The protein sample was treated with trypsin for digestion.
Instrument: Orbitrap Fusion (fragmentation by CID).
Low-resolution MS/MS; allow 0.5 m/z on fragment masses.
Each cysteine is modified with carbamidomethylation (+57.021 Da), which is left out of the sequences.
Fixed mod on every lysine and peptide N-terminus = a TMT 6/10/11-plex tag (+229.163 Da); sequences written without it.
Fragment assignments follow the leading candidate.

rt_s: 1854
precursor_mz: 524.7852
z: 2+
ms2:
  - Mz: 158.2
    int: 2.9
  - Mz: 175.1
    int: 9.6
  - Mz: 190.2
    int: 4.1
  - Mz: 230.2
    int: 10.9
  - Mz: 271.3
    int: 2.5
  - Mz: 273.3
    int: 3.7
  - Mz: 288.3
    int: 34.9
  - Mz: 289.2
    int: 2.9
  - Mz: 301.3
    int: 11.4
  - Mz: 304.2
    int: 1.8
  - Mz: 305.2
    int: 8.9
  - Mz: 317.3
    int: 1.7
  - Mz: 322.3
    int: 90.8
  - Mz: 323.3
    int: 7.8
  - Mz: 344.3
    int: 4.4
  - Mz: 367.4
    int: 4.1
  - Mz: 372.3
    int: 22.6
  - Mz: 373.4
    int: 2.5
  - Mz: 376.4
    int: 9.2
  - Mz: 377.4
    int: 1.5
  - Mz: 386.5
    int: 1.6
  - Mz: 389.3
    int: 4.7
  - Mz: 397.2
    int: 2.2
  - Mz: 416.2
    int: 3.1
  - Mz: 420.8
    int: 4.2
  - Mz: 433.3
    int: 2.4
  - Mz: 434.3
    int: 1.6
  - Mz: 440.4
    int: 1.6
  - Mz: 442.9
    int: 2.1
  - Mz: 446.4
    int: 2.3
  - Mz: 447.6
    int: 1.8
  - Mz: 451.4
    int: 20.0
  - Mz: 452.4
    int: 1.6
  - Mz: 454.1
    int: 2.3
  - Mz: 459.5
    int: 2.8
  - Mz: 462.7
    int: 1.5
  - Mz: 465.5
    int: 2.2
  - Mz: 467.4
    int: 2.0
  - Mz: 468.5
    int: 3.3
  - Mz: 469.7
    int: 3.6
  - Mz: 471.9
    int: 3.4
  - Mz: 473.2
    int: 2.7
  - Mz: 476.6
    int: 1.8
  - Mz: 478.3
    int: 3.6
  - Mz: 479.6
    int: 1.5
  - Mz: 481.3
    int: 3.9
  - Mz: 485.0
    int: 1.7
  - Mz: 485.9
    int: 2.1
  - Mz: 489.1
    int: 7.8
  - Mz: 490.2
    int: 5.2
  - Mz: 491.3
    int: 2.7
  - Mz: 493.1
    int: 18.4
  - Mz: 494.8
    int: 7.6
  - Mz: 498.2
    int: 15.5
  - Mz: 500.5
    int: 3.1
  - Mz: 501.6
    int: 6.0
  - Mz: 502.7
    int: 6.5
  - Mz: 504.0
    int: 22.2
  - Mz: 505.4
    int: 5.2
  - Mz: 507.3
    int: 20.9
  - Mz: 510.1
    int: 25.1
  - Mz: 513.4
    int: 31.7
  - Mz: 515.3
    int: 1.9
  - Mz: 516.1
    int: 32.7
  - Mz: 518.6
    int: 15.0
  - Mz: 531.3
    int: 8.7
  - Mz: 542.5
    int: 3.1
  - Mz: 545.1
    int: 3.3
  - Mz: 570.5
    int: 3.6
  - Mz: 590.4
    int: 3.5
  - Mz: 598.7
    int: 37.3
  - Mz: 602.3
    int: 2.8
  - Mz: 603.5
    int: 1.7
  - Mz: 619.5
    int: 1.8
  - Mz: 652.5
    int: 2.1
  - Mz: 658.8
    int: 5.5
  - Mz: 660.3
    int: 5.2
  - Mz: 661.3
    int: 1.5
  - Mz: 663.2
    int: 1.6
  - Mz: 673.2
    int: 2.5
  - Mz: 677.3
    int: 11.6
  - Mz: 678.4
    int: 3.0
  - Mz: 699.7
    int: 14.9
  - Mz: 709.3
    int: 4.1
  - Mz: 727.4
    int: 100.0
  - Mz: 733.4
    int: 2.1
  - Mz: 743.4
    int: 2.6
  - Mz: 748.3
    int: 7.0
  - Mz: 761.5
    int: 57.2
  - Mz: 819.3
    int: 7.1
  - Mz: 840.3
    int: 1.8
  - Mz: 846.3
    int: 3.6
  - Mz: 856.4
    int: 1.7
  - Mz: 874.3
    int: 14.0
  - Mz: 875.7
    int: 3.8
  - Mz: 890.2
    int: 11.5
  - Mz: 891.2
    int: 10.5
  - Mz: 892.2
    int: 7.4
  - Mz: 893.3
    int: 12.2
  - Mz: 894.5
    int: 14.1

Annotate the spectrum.
y1 = 175.1 | y2 = 322.3 | y5 = 677.3 | b1 = 301.3 | b2 = 372.3 | b5 = 727.4 | b6 = 874.3 | y1-NH3 = 158.2 | y2-NH3 = 305.2 | y3-H2O = 433.3 | a1 = 273.3 | a2 = 344.3 | y3 or b3-H2O = 451.4 | prec-H2O 2+ = 516.1 | b2 isotope = 373.4 | y5 isotope = 678.4

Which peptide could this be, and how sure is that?
AAPEEFR
Confidence in the match: 0.98

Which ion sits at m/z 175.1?
The peak at m/z 175.1 is assigned to y1, which represents the last residue (R), charge 1+.

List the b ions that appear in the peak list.
b1, b2, b5 and b6.

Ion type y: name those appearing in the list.
y1, y2 and y5.

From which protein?
Immunoglobulin-binding protein 1 (IGBP1, P78318), residues 288 to 294.